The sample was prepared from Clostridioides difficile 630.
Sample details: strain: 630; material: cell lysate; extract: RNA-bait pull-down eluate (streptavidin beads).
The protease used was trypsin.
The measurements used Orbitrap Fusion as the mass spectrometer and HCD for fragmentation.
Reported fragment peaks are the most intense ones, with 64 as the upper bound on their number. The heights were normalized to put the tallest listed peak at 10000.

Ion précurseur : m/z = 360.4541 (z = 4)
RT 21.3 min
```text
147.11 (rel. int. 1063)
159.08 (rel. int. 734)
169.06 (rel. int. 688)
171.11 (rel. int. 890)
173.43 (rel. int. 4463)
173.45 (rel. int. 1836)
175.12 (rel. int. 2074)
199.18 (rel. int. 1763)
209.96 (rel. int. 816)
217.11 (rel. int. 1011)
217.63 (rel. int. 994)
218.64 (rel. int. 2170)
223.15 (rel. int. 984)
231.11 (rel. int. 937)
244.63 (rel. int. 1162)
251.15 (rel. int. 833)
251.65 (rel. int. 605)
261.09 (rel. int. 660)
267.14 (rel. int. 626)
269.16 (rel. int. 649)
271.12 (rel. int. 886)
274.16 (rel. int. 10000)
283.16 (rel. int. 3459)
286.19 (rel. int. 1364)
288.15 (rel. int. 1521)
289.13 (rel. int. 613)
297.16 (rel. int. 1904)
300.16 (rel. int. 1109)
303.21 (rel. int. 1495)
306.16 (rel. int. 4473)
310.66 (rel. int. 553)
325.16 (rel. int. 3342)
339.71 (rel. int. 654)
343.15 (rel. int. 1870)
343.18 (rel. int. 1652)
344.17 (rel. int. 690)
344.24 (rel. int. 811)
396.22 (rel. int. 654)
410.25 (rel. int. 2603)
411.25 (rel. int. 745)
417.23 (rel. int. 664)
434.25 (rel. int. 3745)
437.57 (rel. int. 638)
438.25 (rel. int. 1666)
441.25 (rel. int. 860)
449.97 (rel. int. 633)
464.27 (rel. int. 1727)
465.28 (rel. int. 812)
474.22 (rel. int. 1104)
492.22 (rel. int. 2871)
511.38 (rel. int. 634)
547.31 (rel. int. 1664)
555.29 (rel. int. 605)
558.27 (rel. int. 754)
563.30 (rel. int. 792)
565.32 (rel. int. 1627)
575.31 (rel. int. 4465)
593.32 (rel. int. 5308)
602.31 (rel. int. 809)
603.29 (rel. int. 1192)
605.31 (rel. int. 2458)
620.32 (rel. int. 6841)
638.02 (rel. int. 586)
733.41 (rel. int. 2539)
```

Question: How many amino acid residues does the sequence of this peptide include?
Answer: Residues: 12.

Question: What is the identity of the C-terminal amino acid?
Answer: That is lysine (K).

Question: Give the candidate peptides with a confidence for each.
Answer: EGRIHILGEMRK (near certain)

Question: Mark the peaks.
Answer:
ion	m/z
y1+	147.11
y2+	303.21
y3+	434.25
y3++	217.63
y4+	563.30
y5+	620.32
y5++	310.66
y6+	733.41
b5+	593.32
b5++	297.16
b7++	410.25
y2-NH3+	286.19
y3-NH3+	417.23
y5-H2O+	602.31
y5-NH3+	603.29
b2-H2O+	169.06
b3-H2O+	325.16
b4-H2O+	438.25
b5-H2O+	575.31
b5-H2O++	288.15
a2+	159.08
a5+	565.32
int(LG)	171.11
int(IH-CO)	223.15
int(IH)	251.15
int(EM)	261.09
int(LGE)	300.16
int(GRIH)	464.27
int(GEMR)	474.22